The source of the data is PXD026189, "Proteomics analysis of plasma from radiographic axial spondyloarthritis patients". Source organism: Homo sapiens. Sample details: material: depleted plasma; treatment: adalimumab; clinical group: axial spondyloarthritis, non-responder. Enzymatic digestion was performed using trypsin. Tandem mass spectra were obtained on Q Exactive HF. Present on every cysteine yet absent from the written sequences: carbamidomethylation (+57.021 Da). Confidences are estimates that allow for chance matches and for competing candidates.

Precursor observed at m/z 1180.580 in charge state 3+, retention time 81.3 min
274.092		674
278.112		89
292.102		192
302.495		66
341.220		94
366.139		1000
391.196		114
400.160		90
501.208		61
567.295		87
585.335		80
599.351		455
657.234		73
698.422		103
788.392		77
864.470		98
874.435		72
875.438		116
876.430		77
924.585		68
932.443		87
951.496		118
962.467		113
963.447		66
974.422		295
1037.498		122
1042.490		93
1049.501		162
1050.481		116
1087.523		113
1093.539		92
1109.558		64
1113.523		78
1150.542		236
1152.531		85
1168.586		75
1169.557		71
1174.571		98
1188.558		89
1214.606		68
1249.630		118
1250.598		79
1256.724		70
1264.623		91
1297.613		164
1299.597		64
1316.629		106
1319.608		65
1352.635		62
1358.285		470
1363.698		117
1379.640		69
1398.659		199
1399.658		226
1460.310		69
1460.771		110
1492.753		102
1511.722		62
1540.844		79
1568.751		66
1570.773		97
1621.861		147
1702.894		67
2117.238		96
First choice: FDHTNSLNIAGLSLDFSSKLDNIYSSDKFYK
Conf.: probable
Lower-ranked matches: -
Modifications: none | Explained intensity: 16% | Backbone bonds with an ion: 10 of 30 | Order not fixed by the main ion series: F1-H3, N5-I9, G11-K19, N22-I23, S25-D27, K28-K31
Peak labels:
- b3, 400.16
- b4, 501.21
- y4, 585.34
- y7, 874.44
- y16-H2O^2, 962.47
- y8, 1037.50
- b9, 1042.49
- b10, 1113.52
- b11-H2O, 1152.53
- prec-H2O^3, 1174.57
- y22^2, 1249.63
- y10, 1264.62
- b13-H2O, 1352.64
- y11, 1379.64
- y12, 1492.75
- y28^2, 1570.77